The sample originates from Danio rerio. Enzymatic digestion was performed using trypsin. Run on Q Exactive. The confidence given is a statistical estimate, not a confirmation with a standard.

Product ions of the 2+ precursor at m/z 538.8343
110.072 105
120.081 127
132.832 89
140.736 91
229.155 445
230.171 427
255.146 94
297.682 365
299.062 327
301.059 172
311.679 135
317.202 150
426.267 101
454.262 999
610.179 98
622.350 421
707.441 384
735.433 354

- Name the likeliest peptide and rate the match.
  - [TMT6plex]-SHPALIPL | 0.99

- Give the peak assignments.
  110.072: H immonium
229.155: y2
230.171: cleaved tag
311.679: b4^2
317.202: b1
426.267: a2
454.262: b2
622.350: b4
707.441: a5
735.433: b5

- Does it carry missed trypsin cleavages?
  No.

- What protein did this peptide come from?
  Cytochrome c oxidase subunit NDUFA4 (ndufa4, Q6PBH5), residues 11 to 18; the same sequence is also encoded elsewhere (other genes: 1).

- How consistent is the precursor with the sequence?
  The m/z calculates to 538.8369, so the error is -4.8 ppm.